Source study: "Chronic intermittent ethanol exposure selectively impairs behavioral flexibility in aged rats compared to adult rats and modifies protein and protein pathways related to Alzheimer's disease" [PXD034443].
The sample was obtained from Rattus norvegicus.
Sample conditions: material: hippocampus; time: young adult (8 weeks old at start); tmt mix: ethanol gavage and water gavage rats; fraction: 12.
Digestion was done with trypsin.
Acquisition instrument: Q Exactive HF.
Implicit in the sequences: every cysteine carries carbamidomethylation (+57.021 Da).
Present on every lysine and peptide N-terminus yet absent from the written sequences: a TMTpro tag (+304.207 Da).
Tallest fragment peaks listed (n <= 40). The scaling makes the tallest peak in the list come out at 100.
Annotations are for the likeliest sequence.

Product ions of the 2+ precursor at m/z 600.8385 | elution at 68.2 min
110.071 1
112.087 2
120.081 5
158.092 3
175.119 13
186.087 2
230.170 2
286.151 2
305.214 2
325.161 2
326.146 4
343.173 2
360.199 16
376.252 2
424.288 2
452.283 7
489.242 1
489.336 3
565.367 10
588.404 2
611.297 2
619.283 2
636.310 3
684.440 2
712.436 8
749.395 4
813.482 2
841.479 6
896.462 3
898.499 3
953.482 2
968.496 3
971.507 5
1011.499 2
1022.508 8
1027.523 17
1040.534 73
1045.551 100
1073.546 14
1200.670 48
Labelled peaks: R-NH3 immonium at 112.087, F immonium at 120.081, y1-NH3 at 158.092, y1 at 175.119, y2-NH3 at 286.151, tag ion at 305.214, y3-NH3 at 343.173, y3 at 360.199, a1 at 424.288, b1 at 452.283, y4 at 489.242, b2 at 565.367, y5-NH3 at 619.283, y5 at 636.310, a3 at 684.440, b3 at 712.436, y6 at 749.395, a4 at 813.482, b4 at 841.479, b5 at 898.499, precursor at 1200.670
What it could be:
1. FLFEGQR (confident)
Error: +0.1 ppm
Intensity explained: 37%
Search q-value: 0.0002
Neutral mass: 1199.662 Da
Residues the ladder does not order: none